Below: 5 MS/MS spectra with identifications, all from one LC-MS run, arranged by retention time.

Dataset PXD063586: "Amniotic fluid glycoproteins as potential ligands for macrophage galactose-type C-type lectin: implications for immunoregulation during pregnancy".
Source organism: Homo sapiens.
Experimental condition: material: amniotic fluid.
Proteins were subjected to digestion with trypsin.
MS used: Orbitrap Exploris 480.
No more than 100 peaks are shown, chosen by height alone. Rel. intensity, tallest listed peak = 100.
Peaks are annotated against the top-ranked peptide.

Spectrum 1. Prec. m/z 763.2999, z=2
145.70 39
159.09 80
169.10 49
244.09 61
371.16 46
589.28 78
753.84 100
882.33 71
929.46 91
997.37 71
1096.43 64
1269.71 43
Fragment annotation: y5 = 589.28; y8 = 882.33; y9 = 997.37; y10 = 1096.43; b2 = 244.09; imm W = 159.09
Candidate: QDWVDSGC[+45.9877]PEESK (high)
Chemical formula: C62H92N16O25S2
Share of listed intensity explained: 54%
Cleavages seen: 5 of 12

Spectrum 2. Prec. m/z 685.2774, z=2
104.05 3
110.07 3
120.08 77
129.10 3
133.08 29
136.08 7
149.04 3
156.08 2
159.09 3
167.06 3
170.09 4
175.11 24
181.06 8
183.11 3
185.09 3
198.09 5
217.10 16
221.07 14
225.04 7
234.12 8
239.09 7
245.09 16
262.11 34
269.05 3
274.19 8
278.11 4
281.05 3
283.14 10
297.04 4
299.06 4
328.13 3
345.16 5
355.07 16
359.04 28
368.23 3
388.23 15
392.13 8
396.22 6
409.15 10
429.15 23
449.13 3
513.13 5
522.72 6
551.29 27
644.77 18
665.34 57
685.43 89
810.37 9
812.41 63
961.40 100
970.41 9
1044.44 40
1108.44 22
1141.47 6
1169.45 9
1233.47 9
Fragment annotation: y2 = 274.19; y3 = 388.23; y4 = 551.29; y5 = 665.34; y6 = 812.41; y7 = 961.40; y8 = 1108.44; b3 = 409.15; y8-CH4SO = 1044.44; b3-CH4SO = 345.16; b3-NH3 = 392.13; a2 = 234.12; internal-M[+15.9949]C[+45.9877]-CO = 269.05; internal-NY = 278.11; internal-M[+15.9949]C[+45.9877] = 297.04; imm F = 120.08; imm Y = 136.08
Candidate: FNM[+15.9949]C[+45.9877]FNYNVR (very high)
Chemical formula: C59H84N16O16S3
Share of listed intensity explained: 50%
Cleavages seen: 7 of 9

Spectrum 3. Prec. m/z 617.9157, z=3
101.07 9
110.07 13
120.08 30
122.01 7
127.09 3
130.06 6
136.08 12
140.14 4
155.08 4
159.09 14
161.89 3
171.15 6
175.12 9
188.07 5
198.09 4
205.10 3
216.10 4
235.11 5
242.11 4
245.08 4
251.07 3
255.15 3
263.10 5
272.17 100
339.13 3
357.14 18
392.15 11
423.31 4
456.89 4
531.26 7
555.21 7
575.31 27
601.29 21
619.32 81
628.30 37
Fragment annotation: y1 = 175.12; y2 = 272.17; y6 = 628.30; b2 = 263.10; b3 = 392.15; b4 = 555.21; y2-NH3 = 255.15; a2 = 235.11; internal-PG-CO = 127.09; internal-PG = 155.08; internal-SQ-H2O = 198.09; internal-SQ = 216.10; internal-PGS = 242.11; internal-DE = 245.08; internal-PGSD = 357.14; imm Q = 101.07; imm F = 120.08; imm Y = 136.08
Candidate: FDEYFSQSC[+45.9877]APGSDPR (high)
Chemical formula: C79H110N20O28S2
Share of listed intensity explained: 56%
Cleavages seen: 6 of 15

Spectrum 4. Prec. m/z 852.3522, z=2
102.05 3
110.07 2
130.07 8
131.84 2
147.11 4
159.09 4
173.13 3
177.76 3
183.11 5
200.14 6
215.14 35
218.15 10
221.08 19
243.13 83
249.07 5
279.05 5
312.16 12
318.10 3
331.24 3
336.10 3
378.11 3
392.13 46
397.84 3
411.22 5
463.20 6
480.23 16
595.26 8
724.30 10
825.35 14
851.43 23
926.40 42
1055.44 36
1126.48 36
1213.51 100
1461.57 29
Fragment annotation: y1 = 147.11; y2 = 218.15; y3 = 331.24; y4 = 480.23; y5 = 595.26; y6 = 724.30; y7 = 825.35; y8 = 926.40; y9 = 1055.44; y10 = 1126.48; y11 = 1213.51; y13 = 1461.57; b2 = 243.13; b3 = 392.13; y2-H2O = 200.14; y4-NH3 = 463.20; a2 = 215.14; internal-C[+45.9877]V-CO = 221.08; internal-C[+45.9877]V = 249.07; internal-EC[+45.9877] = 279.05; internal-C[+45.9877]VS = 336.10; internal-EC[+45.9877]V = 378.11; imm E = 102.05
Candidate: IEC[+45.9877]VSAETTEDC[+45.9877]IAK (very high)
Chemical formula: C67H114N16O27S4
Share of listed intensity explained: 88%
Cleavages seen: 13 of 14

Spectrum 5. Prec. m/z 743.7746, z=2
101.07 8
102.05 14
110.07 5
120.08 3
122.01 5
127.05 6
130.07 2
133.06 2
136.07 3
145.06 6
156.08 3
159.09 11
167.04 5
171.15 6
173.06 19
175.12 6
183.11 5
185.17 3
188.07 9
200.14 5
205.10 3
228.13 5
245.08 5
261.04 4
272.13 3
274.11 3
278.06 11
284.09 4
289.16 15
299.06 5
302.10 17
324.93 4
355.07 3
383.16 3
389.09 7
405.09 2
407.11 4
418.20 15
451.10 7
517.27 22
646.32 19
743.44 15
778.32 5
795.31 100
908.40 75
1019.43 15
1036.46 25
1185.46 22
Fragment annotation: y1 = 175.12; y2 = 289.16; y3 = 418.20; y4 = 517.27; y5 = 646.32; y6 = 795.31; y7 = 908.40; y8 = 1036.46; y9 = 1185.46; b2 = 173.06; b3 = 302.10; b4 = 451.10; y2-NH3 = 272.13; y8-NH3 = 1019.43; b3-H2O = 284.09; a2 = 145.06; a3 = 274.11; internal-DE = 245.08; internal-C[+45.9877]Q = 278.06; imm Q = 101.07; imm E = 102.05
Candidate: GDEC[+45.9877]QLC[+45.9877]EVENR (very high)
Chemical formula: C55H91N17O23S4
Share of listed intensity explained: 76%
Cleavages seen: 10 of 11